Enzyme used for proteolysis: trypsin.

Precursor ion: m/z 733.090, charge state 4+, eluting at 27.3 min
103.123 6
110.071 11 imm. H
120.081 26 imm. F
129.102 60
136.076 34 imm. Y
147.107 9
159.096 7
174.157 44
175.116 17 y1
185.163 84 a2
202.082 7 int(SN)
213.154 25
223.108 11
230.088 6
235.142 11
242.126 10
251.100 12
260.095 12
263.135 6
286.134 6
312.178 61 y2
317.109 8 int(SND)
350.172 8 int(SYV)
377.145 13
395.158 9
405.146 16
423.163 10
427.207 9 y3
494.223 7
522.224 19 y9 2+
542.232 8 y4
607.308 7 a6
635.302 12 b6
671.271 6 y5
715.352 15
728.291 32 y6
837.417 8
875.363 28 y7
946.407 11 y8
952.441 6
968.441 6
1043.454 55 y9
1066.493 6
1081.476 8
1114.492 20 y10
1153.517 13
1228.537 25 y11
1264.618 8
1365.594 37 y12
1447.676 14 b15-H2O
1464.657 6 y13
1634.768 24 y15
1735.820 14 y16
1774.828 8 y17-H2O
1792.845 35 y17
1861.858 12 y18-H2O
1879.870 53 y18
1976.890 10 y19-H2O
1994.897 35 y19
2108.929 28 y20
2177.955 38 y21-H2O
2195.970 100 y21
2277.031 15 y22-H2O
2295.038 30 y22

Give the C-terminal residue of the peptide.
R = arginine.

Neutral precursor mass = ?
Using (m/z − 1.00728) × 4, the mass is 2928.331 Da.

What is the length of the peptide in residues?
28 residues.

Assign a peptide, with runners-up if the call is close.
VIGDSYVSNDSGTGIVHNAPAFGEDDHR (prob. 0.99)

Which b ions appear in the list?
b6.

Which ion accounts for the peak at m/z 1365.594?
m/z 1365.594 is assigned as y12, that is, the last 12 residues (HNAPAFGEDDHR), charge 1+.

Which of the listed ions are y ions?
y1, y2, y3, y4, y5, y6, y7, y8, y9, y10, y11, y12, y13, y15, y16, y17, y18, y19, y20, y21 and y22.

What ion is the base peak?
Ion: y21. m/z: 2195.970. Corresponds to the last 21 residues (SNDSGTGIVHNAPAFGEDDHR), charge 1+.